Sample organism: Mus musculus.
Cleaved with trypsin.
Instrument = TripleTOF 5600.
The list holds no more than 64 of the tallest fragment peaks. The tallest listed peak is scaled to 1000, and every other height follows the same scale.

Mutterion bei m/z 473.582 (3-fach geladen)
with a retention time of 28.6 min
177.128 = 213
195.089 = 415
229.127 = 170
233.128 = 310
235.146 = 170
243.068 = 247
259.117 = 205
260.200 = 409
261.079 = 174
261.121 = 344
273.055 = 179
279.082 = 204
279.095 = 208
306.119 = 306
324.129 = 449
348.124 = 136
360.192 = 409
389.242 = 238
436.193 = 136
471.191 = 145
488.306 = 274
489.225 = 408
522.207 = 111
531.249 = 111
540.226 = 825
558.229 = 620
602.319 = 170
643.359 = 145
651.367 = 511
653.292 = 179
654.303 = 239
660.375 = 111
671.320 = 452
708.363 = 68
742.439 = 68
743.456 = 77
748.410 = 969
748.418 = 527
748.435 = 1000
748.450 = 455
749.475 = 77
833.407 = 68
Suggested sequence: GHEFSIPYVELK - very strong
Chemical formula: C67H99N15O19
Matched intensity: 53%
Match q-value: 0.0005
Protein: Tenascin-N (Tnn, Q80Z71)
Protein positions: 1524-1535
Organism: Mus musculus
Measured neutral mass: 1417.724 Da
Order taken from the database: G1-H2, L11-K12
Ions assigned:
195.089,b2
233.128,int. PY-CO
260.200,y2
261.121,int. PY
306.119,b3-H2O
324.129,b3
360.192,int. PYV
389.242,y3
471.191,b4
488.306,y4
540.226,b5-H2O
558.229,b5
602.319,int. PYVEL
651.367,y5
653.292,b6-H2O
671.320,b6
748.418,y6